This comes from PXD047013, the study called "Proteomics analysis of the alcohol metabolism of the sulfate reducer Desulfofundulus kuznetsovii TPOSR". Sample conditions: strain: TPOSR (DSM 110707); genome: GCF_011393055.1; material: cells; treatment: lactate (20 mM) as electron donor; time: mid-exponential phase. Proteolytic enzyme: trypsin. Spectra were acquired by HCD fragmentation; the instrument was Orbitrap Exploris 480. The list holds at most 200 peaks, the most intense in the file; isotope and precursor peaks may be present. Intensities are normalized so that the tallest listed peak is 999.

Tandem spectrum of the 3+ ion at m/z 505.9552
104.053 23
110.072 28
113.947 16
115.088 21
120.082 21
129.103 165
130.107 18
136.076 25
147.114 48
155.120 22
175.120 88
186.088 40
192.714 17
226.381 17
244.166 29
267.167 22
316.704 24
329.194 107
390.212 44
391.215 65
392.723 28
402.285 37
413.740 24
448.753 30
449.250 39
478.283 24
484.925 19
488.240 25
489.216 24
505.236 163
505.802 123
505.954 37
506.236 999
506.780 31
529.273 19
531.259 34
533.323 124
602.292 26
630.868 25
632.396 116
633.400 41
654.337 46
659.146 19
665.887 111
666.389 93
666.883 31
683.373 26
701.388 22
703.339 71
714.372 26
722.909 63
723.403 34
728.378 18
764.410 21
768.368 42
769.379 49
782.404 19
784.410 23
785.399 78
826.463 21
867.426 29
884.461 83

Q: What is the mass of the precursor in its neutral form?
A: 1514.844 Da. Working: subtract the proton mass 1.00728 from the m/z, then multiply by 3.

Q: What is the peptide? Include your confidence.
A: ANATRAEAVVMVKR
Confidence: very strong, 99%

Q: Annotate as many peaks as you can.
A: {"175.120": "y1+ +R", "402.285": "y3+ +VK", "533.323": "y4+ +M", "267.167": "y4++", "632.396": "y5+ +V", "316.704": "y5++", "665.887": "y12++", "722.909": "y13++ +N", "186.088": "b2+ +AN", "785.399": "b8+", "884.461": "b9+ +V", "768.368": "b8-NH3+", "867.426": "b9-NH3+", "505.954": "p+++", "329.194": "int(ATR)", "104.053": "Imm-M", "633.400": "y5+ iso1", "666.389": "y12++ iso1"}

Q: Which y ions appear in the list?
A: y1, y3, y4, y5, y12 and y13.